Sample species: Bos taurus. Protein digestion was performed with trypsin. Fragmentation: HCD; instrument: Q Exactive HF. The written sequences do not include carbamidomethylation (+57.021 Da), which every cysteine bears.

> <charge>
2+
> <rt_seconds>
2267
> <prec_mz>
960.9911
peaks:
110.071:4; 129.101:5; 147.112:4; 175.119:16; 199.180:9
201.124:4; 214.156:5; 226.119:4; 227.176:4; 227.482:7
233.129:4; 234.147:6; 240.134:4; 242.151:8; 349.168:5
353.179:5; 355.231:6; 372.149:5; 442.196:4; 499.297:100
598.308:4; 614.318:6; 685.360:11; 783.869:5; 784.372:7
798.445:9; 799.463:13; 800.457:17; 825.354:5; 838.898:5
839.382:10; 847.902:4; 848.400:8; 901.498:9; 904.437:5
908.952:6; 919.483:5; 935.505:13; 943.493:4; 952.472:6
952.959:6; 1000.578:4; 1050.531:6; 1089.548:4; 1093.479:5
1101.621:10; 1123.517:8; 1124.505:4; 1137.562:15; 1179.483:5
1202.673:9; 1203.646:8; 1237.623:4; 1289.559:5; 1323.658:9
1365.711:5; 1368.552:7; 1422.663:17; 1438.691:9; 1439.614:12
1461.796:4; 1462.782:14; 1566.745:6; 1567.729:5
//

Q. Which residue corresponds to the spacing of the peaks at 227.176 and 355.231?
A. A residue mass of 128.059, that of glutamine (Q), matches the observed gap of 128.055.

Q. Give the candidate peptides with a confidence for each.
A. ILQQDWSDHLADPAGVR
Estimated probability: 90%

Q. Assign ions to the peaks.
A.
* 175.12 = y1
* 499.30 = y5
* 614.32 = y6
* 685.36 = y7
* 798.45 = y8
* 935.51 = y9
* 1050.53 = y10
* 1137.56 = y11
* 1323.66 = y12
* 1566.75 = y14
* 783.87 = y14^2+
* 847.90 = y15^2+
* 904.44 = y16^2+
* 227.18 = b2
* 355.23 = b3
* 1123.52 = b9
* 1422.66 = b12
* 838.90 = y15-H2O^2+
* 839.38 = y15-NH3^2+
* 199.18 = a2
* 952.47 = prec-NH3^2+
* 214.16 = int LQ-CO
* 226.12 = int PAG
* 242.15 = int LQ
* 372.15 = int QQD
* 110.07 = imm. H
* 784.37 = y14^2+ isotope
* 848.40 = y15^2+ isotope

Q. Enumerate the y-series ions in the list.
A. y1, y5, y6, y7, y8, y9, y10, y11, y12, y14, y15 and y16.